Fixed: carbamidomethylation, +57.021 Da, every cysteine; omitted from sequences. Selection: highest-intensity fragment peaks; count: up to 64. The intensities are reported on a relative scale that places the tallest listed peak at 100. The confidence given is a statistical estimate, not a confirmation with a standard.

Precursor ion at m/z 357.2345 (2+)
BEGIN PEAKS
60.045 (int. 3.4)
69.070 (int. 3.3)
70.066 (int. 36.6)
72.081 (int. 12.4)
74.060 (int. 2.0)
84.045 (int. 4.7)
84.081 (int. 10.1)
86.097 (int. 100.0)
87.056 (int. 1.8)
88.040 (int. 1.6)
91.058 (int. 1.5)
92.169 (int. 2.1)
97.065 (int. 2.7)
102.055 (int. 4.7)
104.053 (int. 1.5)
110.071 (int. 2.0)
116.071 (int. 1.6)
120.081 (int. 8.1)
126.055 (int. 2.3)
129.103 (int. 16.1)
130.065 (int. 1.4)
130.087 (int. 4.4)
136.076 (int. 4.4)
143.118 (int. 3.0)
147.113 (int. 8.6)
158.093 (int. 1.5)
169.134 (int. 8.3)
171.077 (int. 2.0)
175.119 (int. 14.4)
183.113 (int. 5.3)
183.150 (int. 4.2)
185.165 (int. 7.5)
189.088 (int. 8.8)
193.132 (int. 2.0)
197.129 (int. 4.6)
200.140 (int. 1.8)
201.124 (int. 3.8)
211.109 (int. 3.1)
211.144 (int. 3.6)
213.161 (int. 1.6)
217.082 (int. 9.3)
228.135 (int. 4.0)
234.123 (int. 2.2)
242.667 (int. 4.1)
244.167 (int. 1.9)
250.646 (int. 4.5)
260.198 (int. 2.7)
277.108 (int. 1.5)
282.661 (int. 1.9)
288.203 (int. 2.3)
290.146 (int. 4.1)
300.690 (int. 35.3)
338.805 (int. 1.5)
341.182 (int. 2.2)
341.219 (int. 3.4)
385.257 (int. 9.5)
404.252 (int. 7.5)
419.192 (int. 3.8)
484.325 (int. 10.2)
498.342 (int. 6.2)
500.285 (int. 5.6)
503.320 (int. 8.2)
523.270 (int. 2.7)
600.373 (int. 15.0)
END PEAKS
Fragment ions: 147.113 is y1 +K, 260.198 is y2 +L, 404.252 is y4 +GS, 503.320 is y5 +V, 600.373 is y6 +P, 300.690 is y6++, 211.144 is b2 +IP, 129.103 is y1-H2O, 130.087 is y1-NH3, 193.132 is b2-H2O, 183.150 is a2, 169.134 is int(PV-CO), 183.113 is int(SL-H2O), 197.129 is int(PV), 201.124 is int(SL), 341.182 is int(PVGS), 60.045 is imm(S), 70.066 is imm(P), 72.081 is imm(V), 84.081 is imm(K-NH3), 86.097 is imm(L/I)
Proposed peptide: IPVGSLK
Conf.: 98%
Modifications: none | Formula: C33H60N8O9 | Error: +8.6 ppm | Bonds covered: 5 of 6 | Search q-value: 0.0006 | Protein match: Secretogranin-2 (Scg2, Q03517) | Position in protein: 569-575 | Taxon: Mus musculus | Neutral mass: 712.454 Da

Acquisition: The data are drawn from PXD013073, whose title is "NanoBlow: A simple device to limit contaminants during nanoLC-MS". The sample analysed here came from Mus musculus. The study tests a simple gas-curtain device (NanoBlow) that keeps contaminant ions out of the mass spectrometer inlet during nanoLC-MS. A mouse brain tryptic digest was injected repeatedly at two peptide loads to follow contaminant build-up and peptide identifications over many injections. Experimental condition: material: brain tryptic digest; dose: 100 ng peptide injected. Protein cleavage by trypsin. Measured on Q Exactive (HCD).